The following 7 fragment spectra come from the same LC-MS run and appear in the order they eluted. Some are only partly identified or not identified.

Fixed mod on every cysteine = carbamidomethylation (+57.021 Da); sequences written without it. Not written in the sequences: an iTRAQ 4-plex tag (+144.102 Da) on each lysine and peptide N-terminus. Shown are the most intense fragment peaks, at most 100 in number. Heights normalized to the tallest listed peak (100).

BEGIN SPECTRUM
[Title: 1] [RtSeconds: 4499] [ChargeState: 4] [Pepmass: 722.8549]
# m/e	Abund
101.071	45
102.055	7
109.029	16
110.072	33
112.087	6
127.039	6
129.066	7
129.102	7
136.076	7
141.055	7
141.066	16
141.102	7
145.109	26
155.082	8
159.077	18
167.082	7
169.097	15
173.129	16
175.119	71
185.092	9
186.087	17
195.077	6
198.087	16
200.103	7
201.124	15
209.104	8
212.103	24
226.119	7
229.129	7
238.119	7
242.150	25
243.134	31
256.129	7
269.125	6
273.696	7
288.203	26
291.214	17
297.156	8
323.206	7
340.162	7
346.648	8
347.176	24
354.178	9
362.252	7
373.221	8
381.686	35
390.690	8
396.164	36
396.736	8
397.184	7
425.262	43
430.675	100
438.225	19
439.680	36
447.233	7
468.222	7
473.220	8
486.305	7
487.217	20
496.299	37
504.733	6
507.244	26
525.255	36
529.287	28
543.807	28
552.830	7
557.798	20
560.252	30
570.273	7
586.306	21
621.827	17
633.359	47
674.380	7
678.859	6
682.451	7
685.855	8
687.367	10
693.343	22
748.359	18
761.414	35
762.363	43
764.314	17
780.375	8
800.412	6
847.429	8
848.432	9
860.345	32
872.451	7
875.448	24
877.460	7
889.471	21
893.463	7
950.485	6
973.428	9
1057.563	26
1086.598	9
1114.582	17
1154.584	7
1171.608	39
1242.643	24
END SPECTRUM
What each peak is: y1 +R (175.12) | y2 +L (288.20) | y3 +H (425.26) | y4 +A (496.30) | y5 +H (633.36) | y6 +Q (761.41) | y7 +Q (889.47) | y9 +PA (1057.56) | y9 2+ (529.29) | y10 +G (1114.58) | y10 2+ (557.80) | y11 +G (1171.61) | y11 2+ (586.31) | y12 +A (1242.64) | y12 2+ (621.83) | y14 2+ +GA (685.86) | y17 2+ +TGA (800.41) | b6 2+ (396.16) | b7 2+ +S (439.68) | b9 2+ +LQ (560.25) | y7-NH3 (872.45) | y11-NH3 (1154.58) | b3-H3PO4 (438.23) | b4-H3PO4 (525.26) | b6-H3PO4 (693.34) | b6-H3PO4 2+ (347.18) | b7-H3PO4 (780.38) | b7-H2O (860.35) | b7-H3PO4 2+ (390.69) | b7-H2O 2+ (430.68) | b8-H3PO4 (893.46) | b8-H2O (973.43) | b8-H3PO4 2+ (447.23) | b8-H2O 2+ (487.22) | int. GA (129.07) | int. AS-H2O (141.07) | int. PA-CO (141.10) | int. GP (155.08) | int. AS (159.08) | int. SP-H2O (167.08) | int. PA (169.10) | int. SL-CO (173.13) | int. SP (185.09) | int. GAG (186.09) | int. AQ (200.10) | int. SL (201.12) | int. HA (209.10) | int. GGP (212.10) | int. GPA (226.12) | int. SPA-H2O (238.12) | int. LQ (242.15) | int. SPA (256.13) | int. PAQ (297.16) | int. GPAQ (354.18) | immonium Q (101.07) | immonium H (110.07) | immonium R-NH3 (112.09) | whole tag (145.11)
Putative peptide: SHS[+79.9663]SPASLQLGTGAGAAGGPAQQHAHLR (low); else S[+79.9663]HSSPASLQLGTGAGAAGGPAQQHAHLR (very low); else SHSS[+79.9663]PASLQLGTGAGAAGGPAQQHAHLR (very low)

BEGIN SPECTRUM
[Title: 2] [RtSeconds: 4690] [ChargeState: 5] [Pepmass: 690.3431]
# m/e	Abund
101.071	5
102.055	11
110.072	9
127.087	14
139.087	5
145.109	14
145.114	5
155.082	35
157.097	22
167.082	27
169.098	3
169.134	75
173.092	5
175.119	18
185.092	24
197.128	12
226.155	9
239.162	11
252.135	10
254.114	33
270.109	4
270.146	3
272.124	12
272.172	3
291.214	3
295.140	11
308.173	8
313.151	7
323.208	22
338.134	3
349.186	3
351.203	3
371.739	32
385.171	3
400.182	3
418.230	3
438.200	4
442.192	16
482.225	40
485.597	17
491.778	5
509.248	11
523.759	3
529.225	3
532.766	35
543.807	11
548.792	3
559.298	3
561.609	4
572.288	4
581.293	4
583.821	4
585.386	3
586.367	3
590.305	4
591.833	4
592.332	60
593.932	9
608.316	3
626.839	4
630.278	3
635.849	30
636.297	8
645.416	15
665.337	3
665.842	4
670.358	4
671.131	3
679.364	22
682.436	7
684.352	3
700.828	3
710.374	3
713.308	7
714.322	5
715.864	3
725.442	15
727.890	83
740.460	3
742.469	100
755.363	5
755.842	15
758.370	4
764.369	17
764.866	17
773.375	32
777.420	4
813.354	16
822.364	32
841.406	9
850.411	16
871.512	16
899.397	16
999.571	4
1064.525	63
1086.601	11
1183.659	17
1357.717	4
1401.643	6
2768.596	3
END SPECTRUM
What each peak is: y1 +R (175.12) | y4 +PTK (645.42) | y5 +P (742.47) | y5 2+ (371.74) | y6 +E (871.51) | y7 +Q (999.57) | y8 +S (1086.60) | y8 2+ (543.81) | y9 +P (1183.66) | y9 2+ (592.33) | y10 2+ +S (635.85) | y11 +S (1357.72) | y11 2+ (679.36) | y12 2+ +P (727.89) | y12 3+ (485.60) | y13 2+ +V (777.42) | b1 +Y (308.17) | b4 +GGS (509.25) | b5 +V (608.32) | b6 +G (665.34) | b11 2+ (630.28) | b13 2+ +PA (714.32) | b15 2+ +TD (822.36) | b17 2+ +PG (899.40) | y5-NH3 (725.44) | y7-NH3 2+ (491.78) | y9-NH3 2+ (583.82) | y10-H2O 2+ (626.84) | y11-H2O 2+ (670.36) | b5-H2O (590.31) | b10-H3PO4 (1064.53) | b10-H3PO4 2+ (532.77) | b11-H3PO4 2+ (581.29) | b14-H3PO4 2+ (715.86) | b14-H2O 2+ (755.84) | b15-H3PO4 2+ (773.38) | b15-H2O 2+ (813.35) | b17-H3PO4 2+ (850.41) | int. PG-CO (127.09) | int. PG (155.08) | int. VG (157.10) | int. PS-H2O (167.08) | int. PA (169.10) | int. PV-CO (169.13) | int. AT (173.09) | int. PS (185.09) | int. PV (197.13) | int. PGP (252.14) | int. PSS-H2O (254.11) | int. DPG (270.11) | int. PAT (270.15) | int. PSS (272.12) | int. PSQ-H2O (295.14) | int. PSQ (313.15) | int. PGPV (351.20) | int. PATD (385.17) | int. SPSQ (400.18) | int. PSQE (442.19) | int. PPATD (482.23) | int. PSQEPP (636.30) | immonium Q (101.07) | immonium E (102.06) | whole tag (145.11)
Putative peptide: YGGSVGSRSS[+79.9663]PPATDPGPVPSSPSQEPPTKR (low); else YGGSVGSRS[+79.9663]SPPATDPGPVPSSPSQEPPTKR (very low); else YGGSVGS[+79.9663]RSSPPATDPGPVPSSPSQEPPTKR (very low)

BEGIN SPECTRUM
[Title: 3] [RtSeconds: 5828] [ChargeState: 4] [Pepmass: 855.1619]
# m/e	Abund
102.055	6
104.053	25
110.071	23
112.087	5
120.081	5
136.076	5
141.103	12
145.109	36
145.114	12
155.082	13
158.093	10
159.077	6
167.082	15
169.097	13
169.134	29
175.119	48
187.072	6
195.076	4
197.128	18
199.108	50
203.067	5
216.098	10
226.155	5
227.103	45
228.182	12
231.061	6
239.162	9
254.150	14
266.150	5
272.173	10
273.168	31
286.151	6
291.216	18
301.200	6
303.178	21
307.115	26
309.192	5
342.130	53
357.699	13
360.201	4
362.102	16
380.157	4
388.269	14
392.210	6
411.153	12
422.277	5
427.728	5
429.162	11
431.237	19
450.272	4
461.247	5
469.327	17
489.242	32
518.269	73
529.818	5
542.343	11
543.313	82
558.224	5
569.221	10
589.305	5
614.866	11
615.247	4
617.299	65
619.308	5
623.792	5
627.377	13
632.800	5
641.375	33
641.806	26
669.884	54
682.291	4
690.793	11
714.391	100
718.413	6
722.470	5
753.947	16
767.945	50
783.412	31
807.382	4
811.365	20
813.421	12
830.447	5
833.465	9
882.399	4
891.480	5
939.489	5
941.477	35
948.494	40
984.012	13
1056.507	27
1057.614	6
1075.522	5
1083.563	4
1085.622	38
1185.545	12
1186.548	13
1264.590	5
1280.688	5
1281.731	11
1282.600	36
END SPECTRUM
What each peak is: y1 +R (175.12) | y2 +Q (303.18) | y3 +Q (431.24) | y4 +S (518.27) | y6 +PV (714.39) | y6 2+ (357.70) | y12 2+ (690.79) | b1 +Q (273.17) | b2 +S (360.20) | b3 +E (489.24) | b4 +Q (617.30) | b6 +PV (813.42) | b7 +K (1085.62) | b7 2+ (543.31) | b9 +PV (1281.73) | b9 2+ (641.38) | b10 2+ +G (669.88) | b11 2+ +P (718.41) | b12 2+ +V (767.95) | b13 2+ +M (833.47) | b15 2+ +DD (948.49) | b16 2+ +A (984.01) | y1-NH3 (158.09) | y2-NH3 (286.15) | y7-H3PO4 (783.41) | y7-H3PO4 2+ (392.21) | y8-H3PO4 2+ (427.73) | y9-H3PO4 (941.48) | y10-H3PO4 (1056.51) | y11-H3PO4 (1185.55) | y12-H3PO4 (1282.60) | y12-H3PO4 2+ (641.81) | b15-H2O 2+ (939.49) | a3 (461.25) | a4 (589.31) | int. AP-CO (141.10) | int. GP (155.08) | int. SA (159.08) | int. AP (169.10) | int. PV-CO (169.13) | int. DA (187.07) | int. PV (197.13) | int. PE-CO (199.11) | int. DS (203.07) | int. SQ (216.10) | int. PE (227.10) | int. DD (231.06) | int. PVG (254.15) | int. PED (342.13) | int. MDD (362.10) | int. PEDS (429.16) | int. PVGPV (450.27) | int. PVK (469.33) | int. PVMDD (558.22) | int. PVKPVG (722.47) | immonium E (102.06) | immonium M (104.05) | immonium R-NH3 (112.09) | whole tag (145.11) | y11-H3PO4 iso1 (1186.55)
Putative peptide: QSEQPVKPVGPVMDDAAPEDSAS[+79.9663]PVSQQR (high)

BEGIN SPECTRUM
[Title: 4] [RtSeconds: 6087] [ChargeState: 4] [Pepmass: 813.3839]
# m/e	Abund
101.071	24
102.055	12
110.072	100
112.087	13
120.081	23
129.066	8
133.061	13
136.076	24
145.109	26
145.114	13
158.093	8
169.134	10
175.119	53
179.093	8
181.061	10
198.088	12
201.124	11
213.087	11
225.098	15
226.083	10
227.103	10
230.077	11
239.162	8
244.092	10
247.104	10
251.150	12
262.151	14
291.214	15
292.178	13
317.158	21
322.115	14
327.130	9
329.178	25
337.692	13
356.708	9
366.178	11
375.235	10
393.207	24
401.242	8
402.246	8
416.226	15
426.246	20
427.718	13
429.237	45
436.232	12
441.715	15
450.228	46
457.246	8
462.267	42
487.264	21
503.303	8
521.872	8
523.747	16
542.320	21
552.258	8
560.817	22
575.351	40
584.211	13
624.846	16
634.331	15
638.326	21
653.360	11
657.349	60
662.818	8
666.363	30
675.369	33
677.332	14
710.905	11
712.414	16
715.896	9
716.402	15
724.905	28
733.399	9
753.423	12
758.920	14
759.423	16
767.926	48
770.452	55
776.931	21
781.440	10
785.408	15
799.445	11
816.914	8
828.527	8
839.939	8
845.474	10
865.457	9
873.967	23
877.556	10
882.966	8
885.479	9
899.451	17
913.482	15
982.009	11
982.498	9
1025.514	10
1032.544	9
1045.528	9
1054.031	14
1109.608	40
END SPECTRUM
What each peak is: y1 +R (175.12) | y2 +S (262.15) | y3 +L (375.24) | y4 +S (462.27) | y5 +L (575.35) | y6 +H (712.41) | y6 2+ (356.71) | y7 +S (799.45) | y8 +N (913.48) | y8 2+ (457.25) | y10 +PV (1109.61) | y14 2+ (816.91) | b1 +F (292.18) | b2 +H (429.24) | b3 +L (542.32) | b4 +D (657.35) | b4 2+ (329.18) | b5 +Q (785.41) | b5 2+ (393.21) | b6 +N (899.45) | b6 2+ (450.23) | b7 2+ +M[+15.9949] (523.75) | b8 2+ +G (552.26) | y1-NH3 (158.09) | y7-H2O (781.44) | y14-H3PO4 2+ (767.93) | y16-H3PO4 2+ (873.97) | y18-H3PO4 2+ (982.01) | y19-H3PO4 2+ (1025.51) | y20-H3PO4 2+ (1054.03) | b6-NH3 2+ (441.72) | a2 (401.24) | int. LS (201.12) | int. PD (213.09) | int. SH (225.10) | int. EP (227.10) | int. DQ (244.09) | int. HL (251.15) | int. HLD (366.18) | immonium Q (101.07) | immonium E (102.06) | immonium H (110.07) | immonium R-NH3 (112.09) | immonium F (120.08) | whole tag (145.11)
Putative peptide: FHLDQNM[+15.9949]GSSEPDLRSS[+79.9663]PVNSHLSLSR (medium); else FHLDQNM[+15.9949]GSSEPDLRS[+79.9663]SPVNSHLSLSR (very low)

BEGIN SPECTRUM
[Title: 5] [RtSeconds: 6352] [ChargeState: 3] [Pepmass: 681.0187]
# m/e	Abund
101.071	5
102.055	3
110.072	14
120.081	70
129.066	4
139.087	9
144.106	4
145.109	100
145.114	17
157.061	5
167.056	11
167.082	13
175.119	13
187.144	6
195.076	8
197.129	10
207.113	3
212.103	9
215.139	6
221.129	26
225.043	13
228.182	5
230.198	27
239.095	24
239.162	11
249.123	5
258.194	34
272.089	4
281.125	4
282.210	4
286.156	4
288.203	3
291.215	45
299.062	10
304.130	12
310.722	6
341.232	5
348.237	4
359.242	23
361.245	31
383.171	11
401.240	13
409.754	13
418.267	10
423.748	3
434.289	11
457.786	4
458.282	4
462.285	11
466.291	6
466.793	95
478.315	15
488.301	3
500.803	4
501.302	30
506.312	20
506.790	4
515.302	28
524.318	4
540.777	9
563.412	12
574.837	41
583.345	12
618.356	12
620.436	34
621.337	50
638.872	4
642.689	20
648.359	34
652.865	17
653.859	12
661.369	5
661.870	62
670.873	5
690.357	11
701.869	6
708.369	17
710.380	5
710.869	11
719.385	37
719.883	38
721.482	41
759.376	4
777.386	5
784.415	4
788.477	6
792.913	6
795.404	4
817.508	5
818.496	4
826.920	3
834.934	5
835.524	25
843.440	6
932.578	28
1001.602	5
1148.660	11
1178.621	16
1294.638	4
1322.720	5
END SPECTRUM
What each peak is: y1 +K (291.22) | y2 +K (563.41) | y2 2+ (282.21) | y3 +G (620.44) | y3 2+ (310.72) | y4 +T (721.48) | y4 2+ (361.25) | y5 +N (835.52) | y5 2+ (418.27) | y6 +P (932.58) | y6 2+ (466.79) | b1 +L (258.19) | b2 +T (359.24) | b3 +F (506.31) | b4 +D (621.34) | b5 +S (708.37) | b6 +S (795.40) | y5-H2O (817.51) | y5-NH3 (818.50) | y5-NH3 2+ (409.75) | y6-H2O 2+ (457.79) | y6-NH3 2+ (458.28) | y7-H3PO4 (1001.60) | y7-H3PO4 2+ (501.30) | y8-H3PO4 (1148.66) | y8-H3PO4 2+ (574.84) | y9-H3PO4 2+ (618.36) | y10-H3PO4 (1322.72) | y10-H3PO4 2+ (661.87) | y11-H3PO4 2+ (719.39) | y12-H3PO4 2+ (792.91) | y13-H3PO4 2+ (843.44) | b2-H2O (341.23) | b3-H2O (488.30) | b5-H2O (690.36) | b6-H2O (777.39) | a1 (230.20) | a3 (478.32) | prec-H3PO4 3+ (648.36) | int. PN (212.10) | int. TF-CO (221.13) | int. TF (249.12) | immonium F (120.08) | whole tag (145.11) | y11-H3PO4 2+ iso1 (719.88)
Putative peptide: LTFDSSFS[+79.9663]PNTGKK (high)

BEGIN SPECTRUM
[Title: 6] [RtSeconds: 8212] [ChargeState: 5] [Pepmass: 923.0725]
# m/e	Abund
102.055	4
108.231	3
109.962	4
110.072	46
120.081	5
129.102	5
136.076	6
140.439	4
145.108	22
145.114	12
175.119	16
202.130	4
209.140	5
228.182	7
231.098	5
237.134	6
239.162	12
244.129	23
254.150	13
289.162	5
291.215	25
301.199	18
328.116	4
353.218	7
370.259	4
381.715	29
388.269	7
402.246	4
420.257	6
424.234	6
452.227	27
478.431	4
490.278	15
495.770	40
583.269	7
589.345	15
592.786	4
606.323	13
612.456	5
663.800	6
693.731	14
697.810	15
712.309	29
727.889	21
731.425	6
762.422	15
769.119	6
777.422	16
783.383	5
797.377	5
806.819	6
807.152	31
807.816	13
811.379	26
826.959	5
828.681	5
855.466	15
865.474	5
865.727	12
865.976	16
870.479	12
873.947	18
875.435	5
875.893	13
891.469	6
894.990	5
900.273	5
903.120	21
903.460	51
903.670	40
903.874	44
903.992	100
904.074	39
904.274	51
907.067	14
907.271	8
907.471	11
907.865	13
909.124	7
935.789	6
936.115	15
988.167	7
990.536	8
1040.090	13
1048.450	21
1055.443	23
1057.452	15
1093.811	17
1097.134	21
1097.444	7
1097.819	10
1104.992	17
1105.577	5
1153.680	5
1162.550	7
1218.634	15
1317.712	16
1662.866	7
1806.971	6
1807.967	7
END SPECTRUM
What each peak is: y1 +K (291.22) | y2 +E (420.26) | y4 +GE (606.32) | y5 +R (762.42) | y5 2+ (381.72) | y7 +ID (990.54) | y7 2+ (495.77) | y8 +D (1105.58) | y9 +I (1218.63) | y10 +V (1317.71) | y11 2+ +H (727.89) | y12 2+ +V (777.42) | y13 2+ +V (826.96) | y14 2+ +G (855.47) | y15 +P (1806.97) | y15 2+ (903.99) | y16 2+ +K (1040.09) | y16 3+ (693.73) | y17 3+ +L (731.43) | y18 3+ +I (769.12) | y19 3+ +L (806.82) | b1 +G (202.13) | b2 +S (289.16) | b3 +Y (452.23) | b4 +M (583.27) | b5 +E (712.31) | b6 +V (811.38) | b8 +ED (1055.44) | b17 2+ (1097.44) | b21 3+ (935.79) | y2-H2O (402.25) | y15-H2O 2+ (894.99) | b11-H3PO4 2+ (697.81) | b14-H3PO4 2+ (875.89) | b17-H3PO4 2+ (1048.45) | b18-H3PO4 2+ (1104.99) | a3 (424.23) | a6 (783.38) | prec-H3PO4 5+ (903.46) | int. VH-CO (209.14) | int. ET (231.10) | int. VH (237.13) | int. PGV (254.15) | int. PGVV (353.22) | int. KP (370.26) | int. PGVVH (490.28) | int. PGVVHV (589.35) | int. LILK (612.46) | immonium E (102.06) | immonium H (110.07) | immonium Y (136.08) | whole tag (145.11) | b21 3+ iso1 (936.12) | y15 iso1 (1807.97)
Putative peptide: GSYMEVEDNRS[+79.9663]QVETEDLILKPGVVHVIDIDRGEEK (fairly high)

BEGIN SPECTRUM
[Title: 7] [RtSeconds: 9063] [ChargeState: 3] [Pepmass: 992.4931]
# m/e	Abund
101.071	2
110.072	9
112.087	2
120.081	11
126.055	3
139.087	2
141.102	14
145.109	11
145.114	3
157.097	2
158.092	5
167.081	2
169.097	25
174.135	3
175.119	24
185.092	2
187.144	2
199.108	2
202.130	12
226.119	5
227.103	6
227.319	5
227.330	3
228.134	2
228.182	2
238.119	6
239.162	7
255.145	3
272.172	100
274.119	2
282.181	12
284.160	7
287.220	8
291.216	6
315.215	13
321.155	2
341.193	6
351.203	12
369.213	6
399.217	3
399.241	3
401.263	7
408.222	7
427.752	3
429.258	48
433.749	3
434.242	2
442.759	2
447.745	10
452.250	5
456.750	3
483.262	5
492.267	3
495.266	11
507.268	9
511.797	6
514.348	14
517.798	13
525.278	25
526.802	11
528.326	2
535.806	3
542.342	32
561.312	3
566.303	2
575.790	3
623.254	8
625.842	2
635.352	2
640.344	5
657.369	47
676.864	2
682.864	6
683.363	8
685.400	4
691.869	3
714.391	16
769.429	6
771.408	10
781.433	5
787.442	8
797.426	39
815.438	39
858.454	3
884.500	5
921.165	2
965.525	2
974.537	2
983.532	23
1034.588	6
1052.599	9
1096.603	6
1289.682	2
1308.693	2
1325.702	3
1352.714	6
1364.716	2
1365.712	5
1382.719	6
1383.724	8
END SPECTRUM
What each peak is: y1 +R (175.12) | y2 +P (272.17) | y5 +PSS[+79.9663] (623.25) | y9 2+ (575.79) | b1 +G (202.13) | b2 +L (315.22) | b3 +N (429.26) | b4 +L (542.34) | b5 +D (657.37) | b6 +G (714.39) | b7 +T (815.44) | b9 +PA (983.53) | b10 +L (1096.60) | y1-NH3 (158.09) | y2-NH3 (255.15) | y3-H3PO4 (341.19) | y5-H3PO4 (525.28) | y6-H3PO4 2+ (399.24) | y7-H3PO4 (884.50) | y7-H3PO4 2+ (442.76) | y9-H3PO4 (1052.60) | y9-H3PO4 2+ (526.80) | b5-NH3 (640.34) | b7-H2O (797.43) | b9-H2O (965.53) | a1 (174.14) | a2 (287.22) | a3 (401.26) | a4 (514.35) | a7 (787.44) | int. PA-CO (141.10) | int. PS-CO (157.10) | int. PS-H2O (167.08) | int. PA (169.10) | int. PS (185.09) | int. TP (199.11) | int. LN (228.13) | int. PAL (282.18) | int. PALS (369.21) | int. PASK (528.33) | immonium R-NH3 (112.09) | immonium F (120.08) | whole tag (145.11)
Putative peptide: GLNLDGTPALSTLGGFS[+79.9663]PASKPSS[+79.9663]PR (medium); else GLNLDGTPALS[+79.9663]TLGGFSPASKPSS[+79.9663]PR (very low); else GLNLDGTPALST[+79.9663]LGGFSPASKPSS[+79.9663]PR (very low)

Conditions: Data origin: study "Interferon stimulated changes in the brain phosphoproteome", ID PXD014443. Sample from Mus musculus. Experimental condition: material: primary astrocytes; extract: singly phosphorylated peptides; fraction: 2. Enzymatic digestion was performed using trypsin. MS instrument: Q Exactive.